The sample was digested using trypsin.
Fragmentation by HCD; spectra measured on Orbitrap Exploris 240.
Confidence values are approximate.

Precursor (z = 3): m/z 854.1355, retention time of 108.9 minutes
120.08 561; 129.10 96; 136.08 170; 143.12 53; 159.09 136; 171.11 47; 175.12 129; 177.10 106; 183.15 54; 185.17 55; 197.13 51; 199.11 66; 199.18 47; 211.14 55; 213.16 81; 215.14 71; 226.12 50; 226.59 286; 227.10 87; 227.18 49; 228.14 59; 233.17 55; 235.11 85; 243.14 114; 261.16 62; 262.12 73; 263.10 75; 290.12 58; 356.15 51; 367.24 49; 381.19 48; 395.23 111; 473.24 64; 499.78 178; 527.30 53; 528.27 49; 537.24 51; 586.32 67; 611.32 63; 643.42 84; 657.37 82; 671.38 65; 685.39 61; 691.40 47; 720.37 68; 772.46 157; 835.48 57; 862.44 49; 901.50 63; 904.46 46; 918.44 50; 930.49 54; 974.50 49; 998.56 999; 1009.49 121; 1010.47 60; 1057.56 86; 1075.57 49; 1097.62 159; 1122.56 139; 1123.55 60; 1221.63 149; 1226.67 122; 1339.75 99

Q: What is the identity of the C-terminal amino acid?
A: That is arginine (R).

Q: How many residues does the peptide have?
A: Number of residues: 22.

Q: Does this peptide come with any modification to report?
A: The answer is no.

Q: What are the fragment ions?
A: [(175.12, "y1"), (643.42, "y5"), (772.46, "y6"), (901.50, "y7"), (998.56, "y8"), (499.78, "y8(2+)"), (1097.62, "y9"), (1226.67, "y10"), (1339.75, "y11"), (262.12, "b3"), (1009.49, "b9"), (1122.56, "b10"), (1221.63, "b11"), (177.10, "a2"), (185.17, "internal IV-CO"), (197.13, "internal VP"), (199.11, "internal PE-CO"), (213.16, "internal IV"), (215.14, "internal LE-CO"), (226.12, "internal QP"), (227.10, "internal PE"), (233.17, "internal LF-CO"), (243.14, "internal LE"), (261.16, "internal LF"), (473.24, "internal PDLF"), (685.39, "internal PDLFIV"), (120.08, "immonium F")]

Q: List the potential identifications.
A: GFGFQPDLFIVLEVPEEILIER - 0.99

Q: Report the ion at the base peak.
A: The peak at m/z 998.56 comes from y8, that is, the last 8 residues (PEEILIER), charge 1+.

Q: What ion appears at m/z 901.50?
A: m/z: 901.50 | Ion: y7 | Description: the last 7 residues (EEILIER), charge 1+